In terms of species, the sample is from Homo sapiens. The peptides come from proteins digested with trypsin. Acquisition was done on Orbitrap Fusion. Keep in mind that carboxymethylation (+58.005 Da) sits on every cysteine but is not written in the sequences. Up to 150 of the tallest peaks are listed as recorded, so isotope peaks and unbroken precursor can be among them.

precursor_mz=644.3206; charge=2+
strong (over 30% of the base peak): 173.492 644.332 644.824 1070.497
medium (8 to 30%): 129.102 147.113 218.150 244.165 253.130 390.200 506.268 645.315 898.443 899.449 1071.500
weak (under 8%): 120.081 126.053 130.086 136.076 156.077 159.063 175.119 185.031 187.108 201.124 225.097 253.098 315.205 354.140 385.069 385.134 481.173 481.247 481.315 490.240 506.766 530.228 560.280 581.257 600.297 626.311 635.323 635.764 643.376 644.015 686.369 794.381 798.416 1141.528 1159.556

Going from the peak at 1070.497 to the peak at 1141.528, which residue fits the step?
For a gap of 71.031, the match is alanine (A), with residue mass 71.037.

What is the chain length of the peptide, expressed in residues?
It has 12 residues.

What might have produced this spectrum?
FEGRPVPDGDAK
Certainty: secure
Could also be: none

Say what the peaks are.
120.08 -> Imm-F, 129.10 -> y1-H2O, 130.09 -> y1-NH3, 147.11 -> y1, 201.12 -> y2-NH3, 218.15 -> y2, 385.13 -> int. PDGD, 390.20 -> y4, 490.24 -> b4, 506.27 -> y10^2+, 506.77 -> y10^2+ M+1, 581.26 -> int. PVPDGD, 635.32 -> precursor-H2O^2+, 686.37 -> b6, 898.44 -> b8, 899.45 -> b8 M+1, 1070.50 -> b10, 1071.50 -> b10 M+1, 1141.53 -> b11

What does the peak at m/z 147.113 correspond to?
m/z 147.113 represents y1, namely the last residue (K), charge 1+.

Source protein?
SH3 and PX domain-containing protein 2B (SH3PXD2B, A1X283), residues 325 to 336.

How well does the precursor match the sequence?
We calculate m/z 644.3200, so the error is +0.9 ppm.

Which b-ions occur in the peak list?
b4, b6, b8, b10 and b11.